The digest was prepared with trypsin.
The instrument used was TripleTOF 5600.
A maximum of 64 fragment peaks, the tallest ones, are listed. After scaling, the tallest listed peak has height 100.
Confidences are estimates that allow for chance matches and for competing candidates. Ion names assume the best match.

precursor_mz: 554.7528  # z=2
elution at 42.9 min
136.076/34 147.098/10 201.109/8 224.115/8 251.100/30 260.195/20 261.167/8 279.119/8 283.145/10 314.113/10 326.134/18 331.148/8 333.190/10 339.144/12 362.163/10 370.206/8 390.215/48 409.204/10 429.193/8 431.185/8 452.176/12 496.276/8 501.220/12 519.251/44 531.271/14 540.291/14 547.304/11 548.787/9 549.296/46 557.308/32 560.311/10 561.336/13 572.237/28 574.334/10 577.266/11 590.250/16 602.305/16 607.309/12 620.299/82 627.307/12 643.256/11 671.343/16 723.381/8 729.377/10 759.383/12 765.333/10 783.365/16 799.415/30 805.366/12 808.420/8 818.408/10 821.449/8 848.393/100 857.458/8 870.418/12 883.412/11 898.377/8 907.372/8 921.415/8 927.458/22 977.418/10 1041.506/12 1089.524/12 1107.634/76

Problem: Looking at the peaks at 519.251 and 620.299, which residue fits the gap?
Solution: Here the gap is 101.048, a match for threonine (T) with its residue mass of 101.048.

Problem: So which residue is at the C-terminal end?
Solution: Arginine, R.

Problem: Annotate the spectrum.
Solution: y3 +SAR at 333.190 | y4 +G at 390.215 | y5 +E at 519.251 | y6 +T at 620.299 | y7 +Y at 783.365 | y8 +D at 898.377 | b3 +(pyro)-QVD at 326.134 | b5 +YT at 590.250 | b5-H2O at 572.237 | Y immonium at 136.076

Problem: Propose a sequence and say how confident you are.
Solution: (pyro)-QVDYTEGSAR
Conf.: 90%

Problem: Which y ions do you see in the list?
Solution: y3, y4, y5, y6, y7 and y8.

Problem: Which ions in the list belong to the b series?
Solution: b3 and b5.

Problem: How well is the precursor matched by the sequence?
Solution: Theoretical m/z 554.7489; mass error +7.0 ppm.